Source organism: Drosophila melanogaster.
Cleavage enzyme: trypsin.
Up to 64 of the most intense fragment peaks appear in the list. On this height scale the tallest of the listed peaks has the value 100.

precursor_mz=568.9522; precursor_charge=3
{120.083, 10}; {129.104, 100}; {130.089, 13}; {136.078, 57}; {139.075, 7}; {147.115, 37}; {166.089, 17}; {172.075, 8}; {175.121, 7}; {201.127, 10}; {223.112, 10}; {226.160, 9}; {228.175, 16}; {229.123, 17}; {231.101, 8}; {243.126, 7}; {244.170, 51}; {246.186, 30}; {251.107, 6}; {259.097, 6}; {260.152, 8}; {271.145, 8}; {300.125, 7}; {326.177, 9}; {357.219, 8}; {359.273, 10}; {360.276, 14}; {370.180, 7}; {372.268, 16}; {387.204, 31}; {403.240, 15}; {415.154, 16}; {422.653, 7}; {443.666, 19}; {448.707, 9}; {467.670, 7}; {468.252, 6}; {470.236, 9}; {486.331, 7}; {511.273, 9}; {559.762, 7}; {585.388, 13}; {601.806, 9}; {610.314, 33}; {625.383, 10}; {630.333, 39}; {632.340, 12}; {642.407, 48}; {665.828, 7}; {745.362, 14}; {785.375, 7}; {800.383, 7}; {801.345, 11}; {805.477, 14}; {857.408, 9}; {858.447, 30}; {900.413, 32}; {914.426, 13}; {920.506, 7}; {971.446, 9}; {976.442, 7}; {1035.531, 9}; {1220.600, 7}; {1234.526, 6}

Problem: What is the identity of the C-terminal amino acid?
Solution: K, lysine.

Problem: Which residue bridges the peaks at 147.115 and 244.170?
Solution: The residue matching the gap of 97.055 is proline (P), residue mass 97.053.

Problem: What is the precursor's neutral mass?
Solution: Subtract 1.00728 from the m/z and multiply the result by 3: 1703.835 Da.

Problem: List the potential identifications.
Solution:
1. VKEEPSDDYGNVKPK	99%

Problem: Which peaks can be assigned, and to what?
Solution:
* 129.104 = y1-H2O
* 136.078 = Imm-Y
* 244.170 = y2
* 642.407 = y6
* 147.115 = y1
* 610.314 = y11++
* 900.413 = b8
* 372.268 = y3
* 415.154 = int. PSDD
* 228.175 = b2
* 403.240 = y7++
* 805.477 = y7
* 585.388 = y5
* 130.089 = y1-NH3
* 625.383 = y6-NH3
* 1035.531 = y9
* 226.160 = y2-H2O
* 271.145 = int. GNV
* 357.219 = b3
* 300.125 = int. PSD
* 920.506 = y8
* 665.828 = y12-H2O++
* 785.375 = b7
* 468.252 = b4-H2O

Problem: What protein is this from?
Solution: DNA topoisomerase 1 (Top1, P30189), residues 382 to 396.